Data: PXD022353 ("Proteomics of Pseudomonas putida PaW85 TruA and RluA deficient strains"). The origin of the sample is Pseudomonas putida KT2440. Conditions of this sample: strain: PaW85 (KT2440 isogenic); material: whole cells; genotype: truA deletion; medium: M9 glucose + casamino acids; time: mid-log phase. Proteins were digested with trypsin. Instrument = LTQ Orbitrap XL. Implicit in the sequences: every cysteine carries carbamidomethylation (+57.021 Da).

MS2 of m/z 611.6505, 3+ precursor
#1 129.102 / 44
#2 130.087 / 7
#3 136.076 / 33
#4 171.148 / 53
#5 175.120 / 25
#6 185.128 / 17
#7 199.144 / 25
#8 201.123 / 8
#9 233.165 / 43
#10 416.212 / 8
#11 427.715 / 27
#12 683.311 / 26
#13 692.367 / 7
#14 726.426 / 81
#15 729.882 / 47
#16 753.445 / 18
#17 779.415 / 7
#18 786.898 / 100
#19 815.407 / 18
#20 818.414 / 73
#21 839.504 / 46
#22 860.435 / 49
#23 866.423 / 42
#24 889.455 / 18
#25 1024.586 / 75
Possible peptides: {"LFNGRHELSSGFEALR": "99%"}
Monoisotopic mass: 1831.9329 Da
Bond coverage: 8 of 15
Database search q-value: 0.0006
Species: Pseudomonas putida
Observed mass: 1831.930 Da
Peak identities: y1 +R = 175.120; y6 = 692.367; y7 +S = 779.415; y8 +S = 866.423; y13++ = 729.882; y14++ +N = 786.898; y15++ +F = 860.435; b7++ = 427.715; a2 = 233.165